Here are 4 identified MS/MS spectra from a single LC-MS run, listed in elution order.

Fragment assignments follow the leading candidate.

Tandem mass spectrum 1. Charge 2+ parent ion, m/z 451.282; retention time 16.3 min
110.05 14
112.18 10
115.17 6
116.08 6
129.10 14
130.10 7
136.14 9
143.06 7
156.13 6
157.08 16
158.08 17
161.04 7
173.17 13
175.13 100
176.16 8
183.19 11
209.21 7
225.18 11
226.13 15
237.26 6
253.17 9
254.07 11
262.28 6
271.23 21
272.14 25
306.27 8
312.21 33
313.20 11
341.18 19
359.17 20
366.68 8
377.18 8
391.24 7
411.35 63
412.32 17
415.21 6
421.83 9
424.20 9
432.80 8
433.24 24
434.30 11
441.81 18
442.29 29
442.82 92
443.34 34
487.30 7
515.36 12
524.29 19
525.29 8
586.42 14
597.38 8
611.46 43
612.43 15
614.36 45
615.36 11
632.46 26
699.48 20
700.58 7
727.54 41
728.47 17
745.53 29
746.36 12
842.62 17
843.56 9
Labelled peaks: 175.13 is y1 +R | 632.46 is y6 | 745.53 is y7 +L | 341.18 is b3 +RLA | 515.36 is b5 +SS | 614.36 is b6 +V | 727.54 is b7 +L | 157.08 is y1-H2O | 158.08 is y1-NH3 | 271.23 is y2-NH3 | 253.17 is b2-NH3 | 597.38 is b6-NH3 | 129.10 is a1 | 487.30 is a5 | 586.42 is a6 | 699.48 is a7 | 442.29 is prec-H2O^2 | 746.36 is y7 M+1
Sequence: RLASSVLR [0.95]
Share of listed intensity explained: 38%; From protein: Large ribosomal subunit protein eL19 (Rpl19, P84099); Observed mass: 900.549 Da; Order not shown by the fragments: none

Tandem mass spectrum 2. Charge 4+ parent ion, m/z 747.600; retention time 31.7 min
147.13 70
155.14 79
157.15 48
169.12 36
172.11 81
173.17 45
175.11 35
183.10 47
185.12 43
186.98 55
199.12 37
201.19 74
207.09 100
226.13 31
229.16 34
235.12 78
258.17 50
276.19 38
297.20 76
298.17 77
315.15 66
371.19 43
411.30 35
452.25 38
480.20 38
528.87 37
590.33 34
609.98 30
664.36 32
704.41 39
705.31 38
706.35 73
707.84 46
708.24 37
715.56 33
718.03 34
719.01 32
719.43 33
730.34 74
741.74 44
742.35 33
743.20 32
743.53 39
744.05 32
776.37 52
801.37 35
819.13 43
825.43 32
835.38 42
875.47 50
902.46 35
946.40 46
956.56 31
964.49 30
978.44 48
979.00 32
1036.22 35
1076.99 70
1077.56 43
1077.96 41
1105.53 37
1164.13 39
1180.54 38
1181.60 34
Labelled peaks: 147.13 is y1 +K | 706.35 is y7 | 835.38 is y8 +E | 964.49 is y9 +E | 1180.54 is y11 +SE | 480.20 is y13^3 +EK | 978.44 is y17^2 | 315.15 is b3 +QAD | 172.11 is a2 | 1076.99 is b19^2 or y19^2 | 1181.60 is y11 M+1
Sequence: QADLSFSSPVEM(ox)KNEKSEEEQSSASVK [0.90]
Share of listed intensity explained: 20%; From protein: Heterogeneous nuclear ribonucleoproteins C1/C2 (Hnrnpc, Q9Z204); Observed mass: 2986.371 Da; Order not shown by the fragments: Q1-D3, L4-V10, E11-N14, E15-K16, S17-E18, Q21-V26

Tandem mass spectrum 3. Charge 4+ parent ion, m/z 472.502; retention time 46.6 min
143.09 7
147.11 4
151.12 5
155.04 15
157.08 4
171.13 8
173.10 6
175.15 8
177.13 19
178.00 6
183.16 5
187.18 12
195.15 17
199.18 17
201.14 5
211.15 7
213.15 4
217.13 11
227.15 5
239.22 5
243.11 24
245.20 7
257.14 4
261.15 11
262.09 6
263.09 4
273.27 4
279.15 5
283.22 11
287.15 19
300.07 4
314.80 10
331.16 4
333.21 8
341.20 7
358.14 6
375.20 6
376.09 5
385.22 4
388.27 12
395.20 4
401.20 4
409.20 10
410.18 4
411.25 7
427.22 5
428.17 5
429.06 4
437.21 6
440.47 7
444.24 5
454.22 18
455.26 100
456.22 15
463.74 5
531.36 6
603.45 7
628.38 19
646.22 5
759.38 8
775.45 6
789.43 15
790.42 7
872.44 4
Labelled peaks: 147.11 is y1 +K | 341.20 is y3 +GH | 603.45 is y5 +YV | 789.43 is y7 +GE | 227.15 is b2 +LL | 872.44 is b8 | 199.18 is a2 | 790.42 is y7 M+1
Sequence: LLDKDTGELLGEYVGHK [0.90]
Share of listed intensity explained: 11%; From protein: WD repeat domain-containing protein 83 (Wdr83, Q9DAJ4); Observed mass: 1885.979 Da; Order not shown by the fragments: D3-E8, G11-E12, Y13-V14, G15-H16

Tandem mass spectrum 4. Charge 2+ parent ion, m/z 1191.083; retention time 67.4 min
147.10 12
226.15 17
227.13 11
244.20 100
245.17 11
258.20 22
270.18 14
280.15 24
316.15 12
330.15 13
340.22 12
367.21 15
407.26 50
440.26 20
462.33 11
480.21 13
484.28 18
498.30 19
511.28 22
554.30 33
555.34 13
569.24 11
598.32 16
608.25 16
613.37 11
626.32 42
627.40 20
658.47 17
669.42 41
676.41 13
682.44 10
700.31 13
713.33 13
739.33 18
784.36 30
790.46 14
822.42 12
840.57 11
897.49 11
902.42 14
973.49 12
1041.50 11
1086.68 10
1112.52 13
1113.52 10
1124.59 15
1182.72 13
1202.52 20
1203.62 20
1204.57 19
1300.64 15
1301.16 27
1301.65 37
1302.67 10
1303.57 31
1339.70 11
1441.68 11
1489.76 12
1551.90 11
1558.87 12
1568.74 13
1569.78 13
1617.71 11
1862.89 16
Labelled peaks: 713.33 is y6 | 784.36 is y7 +A | 1339.70 is y12 | 1568.74 is y14 +QT | 330.15 is b3 +LSE | 700.31 is b7 | 682.44 is b7-H2O | 1124.59 is b11-NH3 | 1569.78 is y14 M+1
Sequence: LSEVAEAIQTVEVEVAHMPEAE [0.90]
Share of listed intensity explained: 11%; From protein: Zinc finger and BTB domain-containing protein 11 (Zbtb11, G5E8B9); Observed mass: 2380.151 Da; Order not shown by the fragments: L1-E3, V4-A7, Q9-T10, V11-V15, H17-E22

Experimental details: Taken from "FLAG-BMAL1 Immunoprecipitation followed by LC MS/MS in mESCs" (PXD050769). Sample source (organism): Mus musculus. Digestion was done with trypsin. Instrument: LTQ Orbitrap, HCD. Fragment m/z values are accurate only to about 0.5.